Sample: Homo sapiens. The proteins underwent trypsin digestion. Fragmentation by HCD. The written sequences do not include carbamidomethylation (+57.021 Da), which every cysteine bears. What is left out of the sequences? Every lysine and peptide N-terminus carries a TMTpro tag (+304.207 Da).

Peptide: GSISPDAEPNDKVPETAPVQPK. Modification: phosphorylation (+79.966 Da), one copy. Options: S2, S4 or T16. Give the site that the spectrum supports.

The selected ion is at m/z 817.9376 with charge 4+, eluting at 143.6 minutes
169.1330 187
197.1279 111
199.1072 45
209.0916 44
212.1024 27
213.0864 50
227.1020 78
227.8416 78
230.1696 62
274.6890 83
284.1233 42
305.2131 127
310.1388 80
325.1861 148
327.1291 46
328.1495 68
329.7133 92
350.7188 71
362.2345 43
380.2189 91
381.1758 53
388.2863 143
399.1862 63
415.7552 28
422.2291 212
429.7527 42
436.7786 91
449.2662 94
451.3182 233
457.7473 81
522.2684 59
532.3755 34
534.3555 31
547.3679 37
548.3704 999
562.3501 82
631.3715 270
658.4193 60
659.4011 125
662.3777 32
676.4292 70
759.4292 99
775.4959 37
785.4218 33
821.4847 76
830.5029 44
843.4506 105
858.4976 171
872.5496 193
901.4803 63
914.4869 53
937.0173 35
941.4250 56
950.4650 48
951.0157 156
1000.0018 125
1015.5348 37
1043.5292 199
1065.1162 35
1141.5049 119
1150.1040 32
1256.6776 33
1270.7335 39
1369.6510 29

The modification lies on S4, hence GSIS(+79.97)PDAEPNDKVPETAPVQPK. The fragment evidence, b2 at 449.2662 and b3 at 562.3501, agrees with S4 but not with S2. The assignment to S4 agrees with b6 at 941.4250, b13^2 at 1000.0018 and b8 at 1141.5049, while the assignment to T16 does not.

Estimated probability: 99%
Identified fragments: y2 at 548.3704, b4-H3PO4 at 631.3715, y1 at 451.3182, b8-H3PO4 at 1043.5292, y5 at 872.5496, int VP-CO at 169.1330, int PNDKV at 858.4976, b13-H3PO4^2 at 951.0157, int PVQ at 325.1861, tag ion at 305.2131, b13^2 at 1000.0018, y3-NH3 at 659.4011, b8 at 1141.5049, int VP at 197.1279, b6-H3PO4 at 843.4506, int PNDK at 759.4292, b2 at 449.2662, y5^2 at 436.7786, y2^2 at 274.6890, b3 at 562.3501, int PET-H2O at 310.1388, int EP at 227.1020, y3 at 676.4292, int PET at 328.1495, b12-H3PO4^2 at 901.4803, int PETA at 399.1862, y3-H2O at 658.4193, b6 at 941.4250, b7-H3PO4 at 914.4869, int PD at 213.0864, b12^2 at 950.4650, int PND at 327.1291, int EP-CO at 199.1072, int EP-H2O at 209.0916, b1 at 362.2345, int PDA at 284.1233, y9 at 1270.7335, y4 at 775.4959, int KV at 532.3755, int NDK at 662.3777, b17-H3PO4^2 at 1150.1040, a3 at 534.3555, b11-H3PO4 at 1369.6510, int PN at 212.1024